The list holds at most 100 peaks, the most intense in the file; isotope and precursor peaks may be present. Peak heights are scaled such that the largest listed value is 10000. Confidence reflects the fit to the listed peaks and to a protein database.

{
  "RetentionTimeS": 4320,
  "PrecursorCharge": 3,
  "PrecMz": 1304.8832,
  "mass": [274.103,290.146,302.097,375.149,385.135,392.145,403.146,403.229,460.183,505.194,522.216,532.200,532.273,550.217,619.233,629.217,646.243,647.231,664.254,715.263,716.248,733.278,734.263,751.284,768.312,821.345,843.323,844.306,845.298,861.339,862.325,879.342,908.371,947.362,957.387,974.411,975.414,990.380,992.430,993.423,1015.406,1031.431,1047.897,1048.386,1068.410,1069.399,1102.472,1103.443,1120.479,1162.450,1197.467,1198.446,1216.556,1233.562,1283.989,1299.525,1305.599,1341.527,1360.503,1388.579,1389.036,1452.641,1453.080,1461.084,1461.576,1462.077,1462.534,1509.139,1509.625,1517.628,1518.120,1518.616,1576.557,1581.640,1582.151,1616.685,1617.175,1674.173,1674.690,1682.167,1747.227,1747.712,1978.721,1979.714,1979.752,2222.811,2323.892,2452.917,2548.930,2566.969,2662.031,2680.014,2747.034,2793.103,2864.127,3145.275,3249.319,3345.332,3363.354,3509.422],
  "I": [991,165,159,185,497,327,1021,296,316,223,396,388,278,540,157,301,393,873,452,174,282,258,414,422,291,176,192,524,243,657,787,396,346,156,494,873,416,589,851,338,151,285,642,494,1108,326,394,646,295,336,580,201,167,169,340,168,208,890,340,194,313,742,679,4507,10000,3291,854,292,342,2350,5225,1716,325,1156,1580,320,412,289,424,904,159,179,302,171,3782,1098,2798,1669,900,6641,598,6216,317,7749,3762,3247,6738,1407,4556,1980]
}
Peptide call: TGDEFNSQLGALLNETQDSC[Carbamidomethyl]RDTYEC[Carbamidomethyl]SC[Carbamidomethyl]EEIDR
Conf.: confident
Alternatives: none
PTMs: carbamidomethylation on C20, carbamidomethylation on C26 and carbamidomethylation on C28 | Molecular formula: C156H242N46O66S3 | Calculated monoisotopic mass: 3911.6156 Da | Precursor error: +3.1 ppm | Explained intensity: 85% | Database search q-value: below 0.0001 | From protein: Galactokinase (SMACR_03772, A0A8S8ZGU7) | Taxon: Sordaria macrospora | Stretches of unproven order: T1-D3, S19-R21, C28-E29, D32-R33
Peak identities: 274.103 is b3 | 290.146 is y2 | 302.097 is internal GDE | 375.149 is a4 | 385.135 is b4-H2O | 392.145 is internal DEF | 403.146 is b4 | 403.229 is y3 | 522.216 is a5 | 532.200 is b5-H2O | 532.273 is y4 | 550.217 is b5 | 646.243 is b6-H2O | 647.231 is b6-NH3 | 664.254 is b6 | 733.278 is b7-H2O | 734.263 is b7-NH3 | 751.284 is b7 | 821.345 is y6 | 861.339 is b8-H2O | 862.325 is b8-NH3 | 879.342 is b8 | 908.371 is y7 | 974.411 is b9-H2O | 975.414 is b9-H2O M+1 | 990.380 is y15^2+ | 992.430 is b9 | 1031.431 is b10-H2O | 1047.897 is y16^2+ | 1068.410 is y8 | 1102.472 is b11-H2O | 1103.443 is b11-NH3 | 1120.479 is b11 | 1162.450 is y18^2+ | 1197.467 is y9 | 1216.556 is b12-NH3 | 1233.562 is b12 | 1283.989 is y20^2+ | 1360.503 is y10 | 1388.579 is y22-NH3^2+ | 1461.084 is y24^2+ | 1461.576 is y11 | 1509.139 is y25-NH3^2+ | 1517.628 is y25^2+ | 1518.120 is y25^2+ M+1 | 1518.616 is y25^2+ M+2 | 1576.557 is y12 | 1581.640 is y26^2+ | 1582.151 is y26^2+ M+1 | 1616.685 is y27-NH3^2+ | 1617.175 is y27-NH3^2+ M+1 | 1682.167 is b29-H2O^2+ | 1747.227 is y29-NH3^2+ | 1979.752 is y15 | 2222.811 is y17 | 2323.892 is y18 | 2452.917 is y19 | 2548.930 is y20-H2O | 2566.969 is y20 | 2662.031 is y21-H2O | 2680.014 is y21 | 2793.103 is y22 | 2864.127 is y23 | 3145.275 is y26-NH3 | 3249.319 is y27 | 3363.354 is y28

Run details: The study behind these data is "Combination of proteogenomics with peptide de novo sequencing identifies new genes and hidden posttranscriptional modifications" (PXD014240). Material from Sordaria macrospora was analysed. Experimental condition: strain: R19027 (wild type); genotype: wild type; genome: PRJNA391581; material: mycelium; time: 7 days; medium: BMM liquid medium; method: trypsin digestion, pH 8. The digesting enzyme was trypsin.